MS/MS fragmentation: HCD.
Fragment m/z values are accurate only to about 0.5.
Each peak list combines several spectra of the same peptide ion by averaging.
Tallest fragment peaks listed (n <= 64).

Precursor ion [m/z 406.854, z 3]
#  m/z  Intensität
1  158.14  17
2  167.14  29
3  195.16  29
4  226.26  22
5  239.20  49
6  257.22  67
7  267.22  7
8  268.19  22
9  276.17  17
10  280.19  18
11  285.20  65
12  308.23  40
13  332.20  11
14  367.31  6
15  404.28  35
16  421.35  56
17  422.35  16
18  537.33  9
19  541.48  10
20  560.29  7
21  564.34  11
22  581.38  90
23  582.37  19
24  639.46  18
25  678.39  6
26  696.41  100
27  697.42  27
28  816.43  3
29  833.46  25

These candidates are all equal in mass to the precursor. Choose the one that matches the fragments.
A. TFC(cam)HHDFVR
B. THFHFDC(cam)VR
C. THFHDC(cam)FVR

Answer: C
Ion matches (b and y): 2 for A, 3 for B and 5 for C.

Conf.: 99%
Peak assignments: 158.14 y1-NH3, 239.20 b2, 257.22 y2-NH3, 267.22 b6³⁺, 404.28 y3-NH3, 421.35 y3, 422.35 y3 iso1, 564.34 y4-NH3, 581.38 y4, 582.37 y4 iso1, 678.39 y5-H2O, 696.41 y5, 697.42 y5 iso1, 816.43 y6-NH3, 833.46 y6